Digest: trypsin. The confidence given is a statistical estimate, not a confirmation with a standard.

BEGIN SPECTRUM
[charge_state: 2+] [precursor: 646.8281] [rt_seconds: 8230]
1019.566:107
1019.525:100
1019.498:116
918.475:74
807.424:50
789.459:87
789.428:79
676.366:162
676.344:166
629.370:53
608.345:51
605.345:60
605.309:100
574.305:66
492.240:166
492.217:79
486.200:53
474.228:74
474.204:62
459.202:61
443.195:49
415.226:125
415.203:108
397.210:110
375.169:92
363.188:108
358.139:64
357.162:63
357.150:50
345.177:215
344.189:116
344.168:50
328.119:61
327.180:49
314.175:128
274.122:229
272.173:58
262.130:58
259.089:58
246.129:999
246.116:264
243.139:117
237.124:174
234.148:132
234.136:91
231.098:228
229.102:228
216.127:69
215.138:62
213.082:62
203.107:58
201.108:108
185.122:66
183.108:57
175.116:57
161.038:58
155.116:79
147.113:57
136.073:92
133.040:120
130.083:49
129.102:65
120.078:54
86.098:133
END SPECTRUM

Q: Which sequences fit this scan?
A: C[Carbamidomethyl]LTEIAIEESK
Confidence: 0.99
Other contenders: n/a

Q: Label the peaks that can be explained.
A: y1 147.113 | y2 234.148 | y3 363.188 | y5 605.309 | y6 676.344 | y7 789.428 | y8 918.475 | y9 1019.525 | b2 274.122 | b3 375.169 | y1-H2O 129.102 | y1-NH3 130.083 | y3-H2O 345.177 | y4-H2O 474.228 | b3-H2O 357.162 | b4-H2O 486.200 | a1 133.040 | a2 246.129 | LT internal 215.138 | TE internal 231.098 | EI internal 243.139 | EE internal 259.089 | EIA internal 314.175 | IEES internal 459.202 | Imm-L/I 86.098

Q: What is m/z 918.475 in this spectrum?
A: m/z 918.475 is identified as y8, representing the last 8 residues (EIAIEESK), charge 1+.

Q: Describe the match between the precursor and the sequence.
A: Theory gives m/z 646.8238; the error is then +6.7 ppm.

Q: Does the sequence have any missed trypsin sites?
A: It has none.